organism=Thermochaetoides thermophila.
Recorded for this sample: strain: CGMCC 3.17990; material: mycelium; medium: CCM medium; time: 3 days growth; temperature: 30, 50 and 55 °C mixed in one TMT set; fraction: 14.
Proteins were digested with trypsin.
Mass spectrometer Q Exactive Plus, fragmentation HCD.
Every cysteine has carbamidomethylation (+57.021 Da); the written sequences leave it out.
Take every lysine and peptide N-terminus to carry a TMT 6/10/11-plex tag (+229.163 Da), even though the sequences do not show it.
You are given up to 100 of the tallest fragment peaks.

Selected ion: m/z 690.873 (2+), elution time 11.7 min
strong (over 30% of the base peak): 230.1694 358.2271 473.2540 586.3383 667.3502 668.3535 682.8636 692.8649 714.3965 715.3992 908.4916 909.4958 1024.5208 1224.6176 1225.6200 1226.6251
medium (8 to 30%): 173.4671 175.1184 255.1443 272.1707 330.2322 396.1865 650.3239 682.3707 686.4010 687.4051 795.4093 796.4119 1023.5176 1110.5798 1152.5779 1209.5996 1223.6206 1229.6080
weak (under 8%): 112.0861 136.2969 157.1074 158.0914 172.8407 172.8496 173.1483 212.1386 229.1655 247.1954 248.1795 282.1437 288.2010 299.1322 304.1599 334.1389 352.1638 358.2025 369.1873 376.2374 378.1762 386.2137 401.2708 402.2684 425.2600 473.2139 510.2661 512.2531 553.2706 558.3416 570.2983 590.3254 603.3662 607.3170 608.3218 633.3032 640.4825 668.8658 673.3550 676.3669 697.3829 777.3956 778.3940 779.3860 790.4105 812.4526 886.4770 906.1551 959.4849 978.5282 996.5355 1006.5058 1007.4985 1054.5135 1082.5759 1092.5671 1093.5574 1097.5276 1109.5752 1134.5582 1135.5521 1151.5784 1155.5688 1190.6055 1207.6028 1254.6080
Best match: QDLQPPSNPR, probability 99%
Formula: C56[13C]4H98N17[15N]O19
Theoretical neutral mass: 1379.7360 Da
Explained intensity: 36%
Bonds covered: 8 of 9
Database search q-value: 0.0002
Protein: Putative ribosomal protein (CTHT_0062380, G0SE45)
Position in protein: 156-165
Measured neutral mass: 1379.731 Da
Order not fixed by the main ion series: P6-S7
Ions assigned:
112.0861  immonium R-NH3
157.1074  y1-H2O
158.0914  y1-NH3
175.1184  y1
230.1694  cleaved tag
255.1443  y2-NH3
272.1707  y2
282.1437  internal-PPS
299.1322  internal-PSN
330.2322  a1
358.2271  b1
369.1873  y3-NH3
386.2137  y3
396.1865  internal-PPSN
473.2540  b2
553.2706  y5-NH3
558.3416  a3
570.2983  y5
586.3383  b3
650.3239  y6-NH3
667.3502  y6
686.4010  a4
714.3965  b4
777.3956  y7-H2O
795.4093  y7
1023.5176  y9
1109.5752  b8